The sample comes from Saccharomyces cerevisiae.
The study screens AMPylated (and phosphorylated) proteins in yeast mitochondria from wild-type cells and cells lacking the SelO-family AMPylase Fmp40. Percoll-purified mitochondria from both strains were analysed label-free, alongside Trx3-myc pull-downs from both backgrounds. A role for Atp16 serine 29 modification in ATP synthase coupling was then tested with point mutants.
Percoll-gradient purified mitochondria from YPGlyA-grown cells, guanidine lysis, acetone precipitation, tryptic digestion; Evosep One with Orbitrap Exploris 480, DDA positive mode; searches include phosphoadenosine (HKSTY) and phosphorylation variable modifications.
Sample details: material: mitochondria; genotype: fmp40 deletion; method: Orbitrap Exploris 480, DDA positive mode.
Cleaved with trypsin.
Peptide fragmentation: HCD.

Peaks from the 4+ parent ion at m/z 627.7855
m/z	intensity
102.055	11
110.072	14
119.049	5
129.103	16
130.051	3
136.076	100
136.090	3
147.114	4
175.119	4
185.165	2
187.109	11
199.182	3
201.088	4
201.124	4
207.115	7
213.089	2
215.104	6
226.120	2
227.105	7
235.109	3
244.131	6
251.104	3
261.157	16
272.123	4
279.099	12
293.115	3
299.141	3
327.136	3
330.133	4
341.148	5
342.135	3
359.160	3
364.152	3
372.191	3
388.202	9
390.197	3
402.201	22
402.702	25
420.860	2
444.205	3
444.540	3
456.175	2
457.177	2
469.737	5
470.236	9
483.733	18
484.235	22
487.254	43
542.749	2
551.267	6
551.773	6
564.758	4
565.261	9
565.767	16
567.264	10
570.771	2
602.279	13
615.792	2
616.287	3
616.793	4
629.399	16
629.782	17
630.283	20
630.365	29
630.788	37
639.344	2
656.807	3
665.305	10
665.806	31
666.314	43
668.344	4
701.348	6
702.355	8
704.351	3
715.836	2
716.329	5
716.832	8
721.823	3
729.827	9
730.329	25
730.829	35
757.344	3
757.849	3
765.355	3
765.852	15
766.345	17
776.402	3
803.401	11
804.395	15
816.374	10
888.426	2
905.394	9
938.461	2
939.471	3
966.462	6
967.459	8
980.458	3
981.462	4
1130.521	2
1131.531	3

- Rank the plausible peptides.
  RSHGEVHYYEAEAYDVDPENK (99%)

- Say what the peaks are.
  102.055 [immonium E] | 110.072 [immonium H] | 129.103 [y(1)-18] | 136.076 [immonium Y] | 147.114 [y(1)] | 244.131 [y(4)(2+)] | 261.157 [y(2)] | 272.123 [internal AEA] | 330.133 [internal EAE] | 341.148 [internal PEN] | 364.152 [internal YEA] | 372.191 [y(3)-18] | 390.197 [y(3)] | 402.201 [b(7)(2+)] | 456.175 [internal YYE] | 483.733 [b(8)(2+)] | 487.254 [y(4)] | 565.261 [b(9)(2+)] | 567.264 [b(5)] | 602.279 [y(5)] | 629.782 [b(10)(2+)] | 630.283 [b(10)(2+) isotope] | 665.305 [b(11)(2+)] | 701.348 [y(6)] | 729.827 [b(12)(2+)] | 765.355 [b(13)(2+)] | 803.401 [b(7)] | 816.374 [y(7)] | 938.461 [a(8)] | 939.471 [a(8) isotope] | 966.462 [b(8)]

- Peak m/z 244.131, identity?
  The ion at m/z 244.131 is y(4)(2+), corresponding to the last 4 residues (PENK), charge 2+.

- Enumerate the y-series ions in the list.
  y1, y2, y3, y4, y5, y6 and y7.